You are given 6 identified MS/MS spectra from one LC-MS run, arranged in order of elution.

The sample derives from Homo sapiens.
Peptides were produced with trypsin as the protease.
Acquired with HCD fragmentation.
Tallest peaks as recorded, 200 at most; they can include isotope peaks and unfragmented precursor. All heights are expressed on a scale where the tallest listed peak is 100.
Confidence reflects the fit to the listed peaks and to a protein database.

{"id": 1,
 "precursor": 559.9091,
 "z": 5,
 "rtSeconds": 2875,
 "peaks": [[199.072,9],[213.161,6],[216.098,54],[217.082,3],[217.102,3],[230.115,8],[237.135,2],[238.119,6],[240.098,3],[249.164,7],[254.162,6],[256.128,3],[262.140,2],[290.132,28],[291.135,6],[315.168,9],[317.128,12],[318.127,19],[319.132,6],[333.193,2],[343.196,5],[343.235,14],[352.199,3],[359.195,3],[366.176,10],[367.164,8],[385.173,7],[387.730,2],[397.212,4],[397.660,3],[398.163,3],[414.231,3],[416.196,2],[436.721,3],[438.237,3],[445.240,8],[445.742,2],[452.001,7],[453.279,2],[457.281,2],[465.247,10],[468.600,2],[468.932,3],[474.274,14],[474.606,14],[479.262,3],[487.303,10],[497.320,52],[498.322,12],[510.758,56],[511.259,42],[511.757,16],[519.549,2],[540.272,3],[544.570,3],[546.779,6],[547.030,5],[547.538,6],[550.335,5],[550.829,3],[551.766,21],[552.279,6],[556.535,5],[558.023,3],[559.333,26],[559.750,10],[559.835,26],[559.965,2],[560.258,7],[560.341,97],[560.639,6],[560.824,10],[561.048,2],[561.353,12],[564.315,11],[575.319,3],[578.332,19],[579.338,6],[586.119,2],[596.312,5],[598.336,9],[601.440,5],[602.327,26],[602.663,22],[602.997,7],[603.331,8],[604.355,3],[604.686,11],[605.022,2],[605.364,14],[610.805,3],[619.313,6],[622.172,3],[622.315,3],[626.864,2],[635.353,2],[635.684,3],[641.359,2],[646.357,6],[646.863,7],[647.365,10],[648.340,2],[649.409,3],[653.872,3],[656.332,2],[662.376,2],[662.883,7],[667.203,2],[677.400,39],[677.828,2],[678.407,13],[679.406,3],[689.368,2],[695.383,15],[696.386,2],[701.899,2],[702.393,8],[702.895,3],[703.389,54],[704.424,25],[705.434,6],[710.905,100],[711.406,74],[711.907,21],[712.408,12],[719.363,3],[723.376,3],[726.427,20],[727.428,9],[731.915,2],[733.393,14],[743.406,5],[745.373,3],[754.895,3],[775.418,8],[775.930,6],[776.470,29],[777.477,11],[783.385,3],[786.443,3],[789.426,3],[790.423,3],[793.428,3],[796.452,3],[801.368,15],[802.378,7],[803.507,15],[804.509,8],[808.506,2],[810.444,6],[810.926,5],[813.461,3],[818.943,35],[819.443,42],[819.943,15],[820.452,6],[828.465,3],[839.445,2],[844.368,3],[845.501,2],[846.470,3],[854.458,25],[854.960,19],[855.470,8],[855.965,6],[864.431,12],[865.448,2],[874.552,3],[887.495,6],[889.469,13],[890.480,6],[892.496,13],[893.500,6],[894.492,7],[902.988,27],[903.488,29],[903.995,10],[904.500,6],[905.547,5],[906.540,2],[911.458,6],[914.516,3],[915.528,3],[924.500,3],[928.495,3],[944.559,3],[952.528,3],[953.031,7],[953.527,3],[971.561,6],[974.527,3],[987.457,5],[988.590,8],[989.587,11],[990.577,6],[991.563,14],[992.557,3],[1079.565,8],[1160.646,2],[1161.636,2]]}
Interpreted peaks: 710.905 y13 2+, 711.406 y13 2+ iso1, 216.098 b2, 497.320 y4, 819.443 y15 2+ iso1, 818.943 y15 2+, 903.488 y17 2+ iso1, 902.988 y17 2+, 602.327 y17 3+, 854.458 y16 2+, 602.663 y17 3+ iso1, 711.907 y13 2+ iso2, 726.427 y6, 854.960 y16 2+ iso1, 819.943 y15 2+ iso2, 991.563 b9, 474.606 y13 3+ iso1, 474.274 y13 3+, 892.496 b8, 498.322 y4 iso1, 712.408 y13 2+ iso3, 903.995 y17 2+ iso2, 366.176 int(VEH), 465.247 int(VEHV), 727.428 y6 iso1, 199.072 b2-NH3, 315.168 b3, 702.393 y13-NH3 2+, 775.418 y14 2+, 603.331 y17 3+ iso3, 385.173 int(PASE), 249.164 y4 2+, 602.997 y17 3+ iso2, 238.119 int(PAS-H2O), 893.500 b8 iso1, 904.500 y17 2+ iso3, 397.212 b7 2+, 793.428 b7, 702.895 y13-NH3 2+ iso1, 635.684 y18 3+ iso1, 256.128 int(PAS), 992.557 b9 iso1, 479.262 int(LVEH), 217.102 b2 iso1, 438.237 b8-NH3 2+, 952.528 y18 2+, 974.527 b9-NH3, 653.872 y12-NH3 2+, 635.353 y18 3+, 701.899 y13-H2O 2+, 626.864 y11 2+, 662.376 y12 2+
Ranked matches:
1. SQVLVEHVVPASEPAARALDTQPRPK, 90%

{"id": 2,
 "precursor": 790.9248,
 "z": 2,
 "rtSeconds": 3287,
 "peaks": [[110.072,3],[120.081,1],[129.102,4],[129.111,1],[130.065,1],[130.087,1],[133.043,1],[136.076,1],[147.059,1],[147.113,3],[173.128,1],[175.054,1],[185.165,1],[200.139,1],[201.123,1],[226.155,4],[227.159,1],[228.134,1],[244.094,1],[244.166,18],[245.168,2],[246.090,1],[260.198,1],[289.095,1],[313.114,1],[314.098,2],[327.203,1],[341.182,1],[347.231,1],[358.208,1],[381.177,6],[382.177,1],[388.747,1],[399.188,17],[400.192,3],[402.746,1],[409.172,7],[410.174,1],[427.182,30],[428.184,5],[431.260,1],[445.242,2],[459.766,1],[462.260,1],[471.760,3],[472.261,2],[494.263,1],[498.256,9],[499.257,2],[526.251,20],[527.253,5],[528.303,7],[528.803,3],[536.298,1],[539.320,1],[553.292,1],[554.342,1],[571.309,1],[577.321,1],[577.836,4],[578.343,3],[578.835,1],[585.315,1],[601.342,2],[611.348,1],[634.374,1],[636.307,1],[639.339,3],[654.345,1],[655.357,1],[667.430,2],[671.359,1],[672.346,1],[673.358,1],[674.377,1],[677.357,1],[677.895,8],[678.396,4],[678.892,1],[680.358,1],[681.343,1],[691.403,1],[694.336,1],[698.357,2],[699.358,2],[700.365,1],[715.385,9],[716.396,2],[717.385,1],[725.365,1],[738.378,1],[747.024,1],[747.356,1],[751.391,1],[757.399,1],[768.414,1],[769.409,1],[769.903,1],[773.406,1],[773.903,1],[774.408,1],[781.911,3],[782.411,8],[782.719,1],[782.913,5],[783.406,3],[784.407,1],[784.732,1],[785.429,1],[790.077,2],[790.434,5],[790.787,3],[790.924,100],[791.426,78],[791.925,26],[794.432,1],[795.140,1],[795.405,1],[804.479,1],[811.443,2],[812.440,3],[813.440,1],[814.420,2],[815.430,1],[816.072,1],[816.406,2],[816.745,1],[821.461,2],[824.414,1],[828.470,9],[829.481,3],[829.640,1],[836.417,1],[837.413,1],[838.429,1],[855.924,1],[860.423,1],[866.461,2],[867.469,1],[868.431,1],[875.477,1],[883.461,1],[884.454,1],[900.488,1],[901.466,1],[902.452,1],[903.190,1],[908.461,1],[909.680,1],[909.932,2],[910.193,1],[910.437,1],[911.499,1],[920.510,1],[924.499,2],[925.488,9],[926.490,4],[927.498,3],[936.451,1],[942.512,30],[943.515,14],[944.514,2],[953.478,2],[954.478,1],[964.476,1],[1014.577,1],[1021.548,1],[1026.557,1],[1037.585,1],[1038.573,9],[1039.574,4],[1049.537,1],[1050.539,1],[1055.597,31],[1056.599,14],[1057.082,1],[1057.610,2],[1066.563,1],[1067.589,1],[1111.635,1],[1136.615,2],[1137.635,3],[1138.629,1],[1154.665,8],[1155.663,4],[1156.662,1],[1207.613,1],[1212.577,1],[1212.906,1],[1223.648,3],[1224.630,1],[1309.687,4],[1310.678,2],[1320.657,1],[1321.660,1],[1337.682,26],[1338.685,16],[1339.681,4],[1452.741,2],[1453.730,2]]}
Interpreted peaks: 790.924 parent 2+, 791.426 parent 2+ iso1, 1055.597 y9, 942.512 y8, 427.182 b4, 791.925 parent 2+ iso2, 1337.682 b12, 526.251 b5, 244.166 y2, 399.188 a4, 1338.685 b12 iso1, 943.515 y8 iso1, 1056.599 y9 iso1, 925.488 y8-NH3, 828.470 y7, 715.385 y6, 498.256 a5, 1038.573 y9-NH3, 782.411 parent-NH3 2+, 1154.665 y10, 677.895 y12 2+, 528.303 y9 2+, 409.172 b4-H2O, 428.184 b4 iso1, 782.913 parent-NH3 2+ iso1, 527.253 b5 iso1, 1309.687 a12, 1339.681 b12 iso2, 1155.663 y10 iso1, 129.102 y1-H2O, 678.396 y12 2+ iso1, 1039.574 y9-NH3 iso1, 926.490 y8-NH3 iso1, 577.836 y10 2+, 226.155 y2-H2O, 528.803 y9 2+ iso1, 639.339 b6, 147.113 y1, 829.481 y7 iso1, 471.760 y8 2+, 1223.648 b11, 400.192 a4 iso1, 1137.635 y10-NH3, 781.911 parent-H2O 2+, 927.498 y8-NH3 iso2, 578.343 y10 2+ iso1, 1057.610 y9 iso2, 601.342 y5, 811.443 y7-NH3, 499.257 a5 iso1, 944.514 y8 iso2, 314.098 b3, 1136.615 b10, 866.461 b8, 698.357 y6-NH3, 472.261 y8 2+ iso1, 445.242 y4, 245.168 y2 iso1, 924.499 y8-H2O, 1320.657 b12-NH3, 130.087 y1-NH3, 678.892 y12 2+ iso2, 358.208 y3, 1037.585 y9-H2O, 634.374 y11 2+, 173.128 int(SL-CO), 1138.629 y10-NH3 iso1, 341.182 y3-NH3, 1156.662 y10 iso2, 410.174 b4-H2O iso1, 228.134 int(IN), 867.469 b8 iso1, 1321.660 b12-NH3 iso1, 327.203 int(VIN), 200.139 int(IN-CO), 201.123 int(SL), 227.159 y2-H2O iso1
Ranked matches:
1. (pyro)-QDSLVINLNRSNPK, 99%

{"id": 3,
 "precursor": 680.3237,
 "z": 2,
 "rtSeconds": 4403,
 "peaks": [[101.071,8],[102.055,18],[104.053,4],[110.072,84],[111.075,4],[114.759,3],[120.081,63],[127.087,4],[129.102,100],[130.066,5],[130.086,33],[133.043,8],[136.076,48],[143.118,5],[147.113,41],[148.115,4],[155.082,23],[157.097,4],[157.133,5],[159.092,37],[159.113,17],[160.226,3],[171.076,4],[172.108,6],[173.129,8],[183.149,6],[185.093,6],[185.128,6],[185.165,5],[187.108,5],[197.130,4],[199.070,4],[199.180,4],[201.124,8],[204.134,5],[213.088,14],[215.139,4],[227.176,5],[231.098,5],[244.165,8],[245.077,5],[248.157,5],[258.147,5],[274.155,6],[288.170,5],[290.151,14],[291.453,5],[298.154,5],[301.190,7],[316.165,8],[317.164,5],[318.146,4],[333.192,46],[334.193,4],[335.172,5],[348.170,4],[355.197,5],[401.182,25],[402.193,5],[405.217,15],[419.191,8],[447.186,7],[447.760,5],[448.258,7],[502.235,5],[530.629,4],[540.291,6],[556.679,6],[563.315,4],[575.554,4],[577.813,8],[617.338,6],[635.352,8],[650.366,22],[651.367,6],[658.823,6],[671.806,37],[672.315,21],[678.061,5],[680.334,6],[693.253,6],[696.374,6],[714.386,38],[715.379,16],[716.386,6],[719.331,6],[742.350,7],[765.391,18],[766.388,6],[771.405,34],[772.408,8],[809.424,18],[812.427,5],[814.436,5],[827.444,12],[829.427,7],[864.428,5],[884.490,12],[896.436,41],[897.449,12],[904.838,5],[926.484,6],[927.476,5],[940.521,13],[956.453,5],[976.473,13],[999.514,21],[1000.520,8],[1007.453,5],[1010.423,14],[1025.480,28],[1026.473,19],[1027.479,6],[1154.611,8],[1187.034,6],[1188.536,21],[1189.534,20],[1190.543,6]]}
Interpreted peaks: 129.102 y1-H2O, 120.081 imm. F, 136.076 imm. Y, 333.192 y2, 147.113 y1, 896.436 y7, 159.092 imm. W, 671.806 parent-NH3 2+, 130.086 y1-NH3, 1025.480 y8, 650.366 y5, 1188.536 y9, 1189.534 y9 iso1, 102.055 imm. E, 765.391 y6, 1010.423 b8-NH3, 316.165 y2-NH3, 447.186 b3-NH3, 172.108 b1, 766.388 y6 iso1, 693.253 b5-NH3, 1190.543 y9 iso2, 651.367 y5 iso1, 335.172 b2, 1007.453 y8-H2O, 317.164 b2-H2O, 334.193 y2 iso1, 318.146 b2-NH3, 104.053 imm. M, 148.115 y1 iso1
Ranked matches:
1. (carb)-KYEMDFGIWK, 99%

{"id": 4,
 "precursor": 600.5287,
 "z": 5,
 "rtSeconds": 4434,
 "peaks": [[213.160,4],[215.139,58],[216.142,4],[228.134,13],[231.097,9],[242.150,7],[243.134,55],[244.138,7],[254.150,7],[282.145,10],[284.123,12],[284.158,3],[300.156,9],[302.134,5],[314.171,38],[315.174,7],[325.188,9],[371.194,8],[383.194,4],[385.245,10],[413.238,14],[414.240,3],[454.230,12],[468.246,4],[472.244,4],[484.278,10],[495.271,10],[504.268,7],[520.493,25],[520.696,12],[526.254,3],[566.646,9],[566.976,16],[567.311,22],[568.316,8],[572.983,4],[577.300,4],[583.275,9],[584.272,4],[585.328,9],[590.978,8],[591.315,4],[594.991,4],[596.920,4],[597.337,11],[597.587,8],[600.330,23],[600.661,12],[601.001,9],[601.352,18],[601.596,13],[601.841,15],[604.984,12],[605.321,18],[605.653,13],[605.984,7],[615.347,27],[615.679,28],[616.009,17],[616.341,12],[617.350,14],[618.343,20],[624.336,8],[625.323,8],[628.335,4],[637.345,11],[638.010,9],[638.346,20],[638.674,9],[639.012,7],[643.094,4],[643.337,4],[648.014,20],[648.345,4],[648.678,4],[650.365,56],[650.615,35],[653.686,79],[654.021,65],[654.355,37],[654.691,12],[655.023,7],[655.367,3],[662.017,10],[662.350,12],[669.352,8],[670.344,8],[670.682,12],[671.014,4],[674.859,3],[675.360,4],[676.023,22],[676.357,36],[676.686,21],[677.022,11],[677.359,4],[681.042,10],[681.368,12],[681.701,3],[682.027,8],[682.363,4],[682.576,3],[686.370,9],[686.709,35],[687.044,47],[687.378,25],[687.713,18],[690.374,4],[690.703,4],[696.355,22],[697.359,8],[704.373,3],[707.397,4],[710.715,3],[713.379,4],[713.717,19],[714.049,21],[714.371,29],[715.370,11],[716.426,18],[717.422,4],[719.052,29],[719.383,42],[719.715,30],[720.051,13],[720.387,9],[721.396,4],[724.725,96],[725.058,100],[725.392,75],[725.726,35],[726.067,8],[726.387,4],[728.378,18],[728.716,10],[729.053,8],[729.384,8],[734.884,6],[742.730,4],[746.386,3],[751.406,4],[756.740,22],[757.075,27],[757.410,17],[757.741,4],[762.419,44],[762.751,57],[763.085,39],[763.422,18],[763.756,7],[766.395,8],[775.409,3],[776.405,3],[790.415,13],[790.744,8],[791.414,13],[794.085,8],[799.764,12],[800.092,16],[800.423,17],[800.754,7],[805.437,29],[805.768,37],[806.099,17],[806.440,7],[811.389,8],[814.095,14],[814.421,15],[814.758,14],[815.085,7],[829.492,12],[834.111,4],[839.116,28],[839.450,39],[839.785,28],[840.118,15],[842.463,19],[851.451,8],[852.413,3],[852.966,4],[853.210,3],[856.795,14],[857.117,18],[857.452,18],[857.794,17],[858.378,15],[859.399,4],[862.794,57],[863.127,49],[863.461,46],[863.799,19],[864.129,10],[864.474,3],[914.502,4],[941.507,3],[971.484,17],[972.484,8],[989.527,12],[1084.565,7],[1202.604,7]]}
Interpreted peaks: 725.058 y17 3+ iso1, 724.725 y17 3+, 653.686 y15 3+, 725.392 y17 3+ iso2, 654.021 y15 3+ iso1, 215.139 a2, 862.794 y21 3+, 762.751 y18 3+ iso1, 243.134 b2, 863.127 y21 3+ iso1, 687.044 y16 3+ iso1, 863.461 y21 3+ iso2, 762.419 y18 3+, 763.085 y18 3+ iso2, 839.450 y20 3+ iso1, 314.171 b3, 654.355 y15 3+ iso2, 805.768 y19 3+ iso1, 686.709 y16 3+, 725.726 y17 3+ iso3, 805.437 y19 3+, 714.371 b7, 839.785 y20 3+ iso2, 615.679 y14 3+ iso1, 839.116 y20 3+, 615.347 y14 3+, 687.378 y16 3+ iso2, 696.355 b7-H2O, 567.311 b6-H2O, 863.799 y21 3+ iso3, 687.713 y16 3+ iso3, 763.422 y18 3+ iso3, 616.009 y14 3+ iso2, 806.099 y19 3+ iso2, 840.118 y20 3+ iso3, 413.238 b4, 228.134 int(LN), 654.691 y15 3+ iso3, 616.341 y14 3+ iso3, 284.123 int(ATE-H2O), 715.370 b7 iso1, 385.245 a4, 282.145 int(EAV-H2O), 484.278 b5, 686.370 a7, 231.097 int(TE), 300.156 int(EAV), 585.328 b6, 697.359 b7-H2O iso1, 568.316 b6-H2O iso1, 371.194 int(EAVA), 806.440 y19 3+ iso3, 242.150 int(AVA), 315.174 b3 iso1, 244.138 b2 iso1, 302.134 int(ATE), 596.920 parent-H2O 5+, 213.160 int(IV), 216.142 a2 iso1, 414.240 b4 iso1, 941.507 b9
Ranked matches:
1. IEAVATELNVDC(cam)EIVRTWIGNRRRK, 90%

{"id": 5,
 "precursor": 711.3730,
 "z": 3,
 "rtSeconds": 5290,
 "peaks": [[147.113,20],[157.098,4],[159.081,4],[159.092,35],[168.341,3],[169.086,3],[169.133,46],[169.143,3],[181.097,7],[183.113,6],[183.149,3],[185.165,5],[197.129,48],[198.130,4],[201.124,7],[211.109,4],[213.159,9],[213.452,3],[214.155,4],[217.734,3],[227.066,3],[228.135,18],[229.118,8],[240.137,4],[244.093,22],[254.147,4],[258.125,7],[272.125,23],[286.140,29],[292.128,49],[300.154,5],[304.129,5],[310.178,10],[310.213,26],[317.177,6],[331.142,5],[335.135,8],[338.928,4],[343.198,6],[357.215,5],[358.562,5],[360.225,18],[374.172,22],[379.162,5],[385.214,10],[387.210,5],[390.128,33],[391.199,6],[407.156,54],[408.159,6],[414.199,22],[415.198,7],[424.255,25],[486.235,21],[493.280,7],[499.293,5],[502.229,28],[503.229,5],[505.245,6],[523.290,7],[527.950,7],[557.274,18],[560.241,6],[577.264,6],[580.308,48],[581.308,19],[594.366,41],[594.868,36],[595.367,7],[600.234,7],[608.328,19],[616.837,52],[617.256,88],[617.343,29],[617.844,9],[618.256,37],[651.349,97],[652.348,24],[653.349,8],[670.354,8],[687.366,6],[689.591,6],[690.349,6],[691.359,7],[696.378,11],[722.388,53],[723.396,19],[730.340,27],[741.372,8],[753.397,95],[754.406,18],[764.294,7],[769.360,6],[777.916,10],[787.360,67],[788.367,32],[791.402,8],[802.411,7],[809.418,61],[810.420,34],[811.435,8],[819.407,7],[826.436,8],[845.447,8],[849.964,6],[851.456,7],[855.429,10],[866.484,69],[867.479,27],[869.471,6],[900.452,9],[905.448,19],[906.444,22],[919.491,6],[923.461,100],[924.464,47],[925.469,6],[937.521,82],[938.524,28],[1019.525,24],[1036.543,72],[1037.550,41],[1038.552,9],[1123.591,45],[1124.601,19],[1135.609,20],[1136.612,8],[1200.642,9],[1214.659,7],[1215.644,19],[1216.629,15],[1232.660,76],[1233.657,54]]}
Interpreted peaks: 923.461 y9, 651.349 y6, 617.256 b5, 1232.660 y12, 1036.543 y10, 787.360 b7, 809.418 y8, 407.156 int(YQD), 1233.657 y12 iso1, 722.388 y7, 616.837 y12 2+, 292.128 int(YQ), 580.308 y5, 197.129 int(PV), 924.464 y9 iso1, 169.133 int(PV-CO), 1037.550 y10 iso1, 618.256 b5 iso1, 810.420 y8 iso1, 788.367 b7 iso1, 617.343 y12 2+ iso1, 286.140 int(DLG), 502.229 b4, 730.340 b6, 310.213 int(IPV), 424.255 int(PVLN), 652.348 y6 iso1, 1019.525 y10-NH3, 244.093 int(QD), 374.172 b3, 906.444 y9-NH3, 414.199 int(QDLG), 147.113 y1, 1135.609 y11, 1215.644 y12-NH3, 723.396 y7 iso1, 608.328 y12-NH3 2+, 905.448 y9-H2O, 581.308 y5 iso1, 360.225 y3, 228.135 int(LN), 1038.552 y10 iso2, 900.452 b8, 213.159 int(VL), 617.844 y12 2+ iso2, 335.135 int(GYN), 653.349 y6 iso2, 1136.612 y11 iso1, 229.118 int(DL), 791.402 y8-H2O, 201.124 int(DL-CO), 523.290 y4, 1214.659 y12-H2O, 600.234 b5-NH3, 415.198 int(QDLG) iso1, 769.360 b7-H2O, 391.199 int(VYQ), 408.159 int(YQD) iso1, 925.469 y9 iso2, 183.113 a2, 343.198 y3-NH3, 185.165 int(VL-CO), 503.229 b4 iso1, 211.109 b2
Ranked matches:
1. (pyro)-QVYQDLGIPVLNSAAGYNVK, 99%

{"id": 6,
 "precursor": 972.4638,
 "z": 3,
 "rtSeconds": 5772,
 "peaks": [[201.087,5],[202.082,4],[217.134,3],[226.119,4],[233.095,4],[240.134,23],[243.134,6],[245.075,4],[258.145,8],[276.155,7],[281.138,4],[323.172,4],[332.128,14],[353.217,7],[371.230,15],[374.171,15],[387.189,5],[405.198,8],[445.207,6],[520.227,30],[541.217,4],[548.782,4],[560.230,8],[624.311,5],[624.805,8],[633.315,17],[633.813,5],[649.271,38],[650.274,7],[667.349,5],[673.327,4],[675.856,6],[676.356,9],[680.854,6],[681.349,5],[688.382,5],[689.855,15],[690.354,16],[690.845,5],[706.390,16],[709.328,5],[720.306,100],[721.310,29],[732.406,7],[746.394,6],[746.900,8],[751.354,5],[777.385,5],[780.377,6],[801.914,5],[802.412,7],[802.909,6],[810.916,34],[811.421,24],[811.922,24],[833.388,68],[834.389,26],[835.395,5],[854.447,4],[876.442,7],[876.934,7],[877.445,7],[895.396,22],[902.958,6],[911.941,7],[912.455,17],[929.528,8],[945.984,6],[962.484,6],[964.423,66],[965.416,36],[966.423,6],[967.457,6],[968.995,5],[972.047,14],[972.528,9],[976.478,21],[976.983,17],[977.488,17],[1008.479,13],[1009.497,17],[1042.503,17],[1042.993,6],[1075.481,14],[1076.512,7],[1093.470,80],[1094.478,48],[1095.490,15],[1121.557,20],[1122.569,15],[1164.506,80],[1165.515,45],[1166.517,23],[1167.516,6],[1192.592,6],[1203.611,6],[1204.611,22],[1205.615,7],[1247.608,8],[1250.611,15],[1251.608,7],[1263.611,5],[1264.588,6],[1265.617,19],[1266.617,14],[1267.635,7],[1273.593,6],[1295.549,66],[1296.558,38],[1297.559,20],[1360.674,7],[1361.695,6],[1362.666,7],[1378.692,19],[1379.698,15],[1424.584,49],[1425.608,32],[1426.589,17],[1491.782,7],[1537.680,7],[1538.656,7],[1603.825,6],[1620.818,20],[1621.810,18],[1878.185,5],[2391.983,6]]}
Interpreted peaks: 720.306 y6, 1164.506 y10, 1093.470 y9, 833.388 y7, 1295.549 y11, 964.423 y8, 1424.584 y12, 1094.478 y9 iso1, 1165.515 y10 iso1, 1296.558 y11 iso1, 649.271 y5, 810.916 b14 2+, 520.227 y4, 721.310 y6 iso1, 834.389 y7 iso1, 811.922 b14 2+ iso2, 811.421 b14 2+ iso1, 240.134 b2-H2O, 1166.517 y10 iso2, 976.478 b17 2+, 1297.559 y11 iso2, 1620.818 b14, 1378.692 b12, 1265.617 b11, 1621.810 b14 iso1, 976.983 b17 2+ iso1, 977.488 b17 2+ iso2, 633.315 b11 2+, 690.354 b12 2+ iso1, 706.390 b6, 371.230 b3, 1095.490 y9 iso2, 374.171 int(PFE), 1379.698 b12 iso1, 689.855 b12 2+, 332.128 int(EMA), 1266.617 b11 iso1, 1247.608 b11-H2O, 258.145 b2, 624.805 b11-NH3 2+, 405.198 y3, 746.900 b13 2+ iso1, 650.274 y5 iso1, 876.442 b15 2+, 276.155 y2, 353.217 b3-H2O, 1491.782 b13, 802.412 b14-NH3 2+, 1360.674 b12-H2O, 1537.680 y13, 1167.516 y10 iso3, 902.958 b16-H2O 2+, 746.394 b13 2+, 243.134 int(LE), 680.854 b12-H2O 2+, 802.909 b14-NH3 2+ iso1, 445.207 int(PFEA), 835.395 y7 iso2, 387.189 y3-H2O, 688.382 b6-H2O, 624.311 b11-H2O 2+, 633.813 b11 2+ iso1, 801.914 b14-H2O 2+, 201.087 int(EA), 709.328 int(PTHPFE), 245.075 int(ED)
Ranked matches:
1. EKLPTHPFEADLLEMAEMIAEDEEK, 99%